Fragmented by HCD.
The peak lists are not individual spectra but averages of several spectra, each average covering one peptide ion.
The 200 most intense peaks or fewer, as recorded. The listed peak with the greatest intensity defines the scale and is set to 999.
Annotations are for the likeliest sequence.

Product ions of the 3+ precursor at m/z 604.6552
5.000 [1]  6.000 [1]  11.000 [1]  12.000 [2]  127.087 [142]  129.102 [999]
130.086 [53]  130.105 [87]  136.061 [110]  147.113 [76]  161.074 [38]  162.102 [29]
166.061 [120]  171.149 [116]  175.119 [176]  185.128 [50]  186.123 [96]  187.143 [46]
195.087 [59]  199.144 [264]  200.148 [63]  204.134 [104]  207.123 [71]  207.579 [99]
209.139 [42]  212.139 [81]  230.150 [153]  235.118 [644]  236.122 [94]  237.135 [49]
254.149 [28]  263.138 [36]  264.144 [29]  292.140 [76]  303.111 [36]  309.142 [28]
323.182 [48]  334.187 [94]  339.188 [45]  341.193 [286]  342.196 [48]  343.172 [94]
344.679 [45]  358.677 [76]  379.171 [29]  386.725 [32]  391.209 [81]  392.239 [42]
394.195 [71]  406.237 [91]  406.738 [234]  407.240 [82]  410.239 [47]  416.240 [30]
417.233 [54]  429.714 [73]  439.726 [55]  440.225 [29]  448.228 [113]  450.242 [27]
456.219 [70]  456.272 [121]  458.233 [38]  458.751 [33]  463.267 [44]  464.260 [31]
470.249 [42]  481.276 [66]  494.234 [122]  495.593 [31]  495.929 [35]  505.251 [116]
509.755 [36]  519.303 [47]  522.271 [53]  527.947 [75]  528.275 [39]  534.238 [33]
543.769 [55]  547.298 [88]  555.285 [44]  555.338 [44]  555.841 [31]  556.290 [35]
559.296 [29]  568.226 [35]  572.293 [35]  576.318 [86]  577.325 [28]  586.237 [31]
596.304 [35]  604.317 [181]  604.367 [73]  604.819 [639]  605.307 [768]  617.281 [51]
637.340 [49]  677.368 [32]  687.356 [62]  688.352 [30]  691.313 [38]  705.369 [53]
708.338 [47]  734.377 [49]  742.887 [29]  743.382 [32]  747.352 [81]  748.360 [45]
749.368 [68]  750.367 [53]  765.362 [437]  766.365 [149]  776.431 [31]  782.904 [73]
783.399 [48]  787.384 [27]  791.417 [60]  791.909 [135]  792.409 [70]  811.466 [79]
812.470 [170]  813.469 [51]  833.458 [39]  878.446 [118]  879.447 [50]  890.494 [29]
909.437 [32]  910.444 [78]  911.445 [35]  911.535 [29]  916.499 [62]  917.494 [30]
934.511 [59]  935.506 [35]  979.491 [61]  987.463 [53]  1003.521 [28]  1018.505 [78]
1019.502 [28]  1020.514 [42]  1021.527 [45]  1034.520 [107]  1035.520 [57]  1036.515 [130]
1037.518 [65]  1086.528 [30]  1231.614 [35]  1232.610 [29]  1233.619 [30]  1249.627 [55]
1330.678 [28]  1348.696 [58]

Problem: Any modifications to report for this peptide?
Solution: Yes. Mods: oxidation on H12.

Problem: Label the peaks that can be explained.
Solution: y1 +K at 147.113; y2 +G at 204.134; y3 +H at 341.193; y4 +D at 456.219; y5 +V at 555.285; y6 +H[+15.9949] at 708.338; y7 +G at 765.362; y8 +I at 878.446; y8++ at 439.726; y9 +T at 979.491; y10 +G at 1036.515; y12 +NV at 1249.627; y13 +V at 1348.696; y14++ +H at 743.382; y14+++ at 495.929; y15++ +P at 791.909; y15+++ at 528.275; b2 +TK at 230.150; b4 +PH at 464.260; b6 +VN at 677.368; b6++ at 339.188; b7 +V at 776.431; b8 +G at 833.458; b8++ at 417.233; b9 +T at 934.511; y1-H2O at 129.102; y1-NH3 at 130.086; y2-H2O at 186.123; y3-H2O at 323.182; y6-NH3 at 691.313; y7-H2O at 747.352; y10-H2O at 1018.505; y10-H2O++ at 509.755; y11-H2O++ at 559.296; y12-H2O at 1231.614; y13-H2O at 1330.678; y14-H2O++ at 734.377; y15-H2O++ at 782.904; b2-H2O at 212.139; b9-H2O at 916.499; b9-H2O++ at 458.751; PHV internal at 334.187; PHVN internal at 448.228; HVNV internal at 450.242; PHVNV internal at 547.298; PHVNVG internal at 604.317; y1-H2O isotope at 130.105; y3 isotope at 342.196; y8++ isotope at 440.225; y7-H2O isotope at 748.360; y7 isotope at 766.365; y15-H2O++ isotope at 783.399; y15++ isotope at 792.409; y8 isotope at 879.447; b9-H2O isotope at 917.494; b9 isotope at 935.506; y10-H2O isotope at 1019.502; y10 isotope at 1037.518; y12-H2O isotope at 1232.610; y12-H2O 2nd isotope at 1233.619

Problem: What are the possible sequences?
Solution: TKPHVNVGTIGH[+15.9949]VDHGK
Certainty: very strong
Competing matches: none found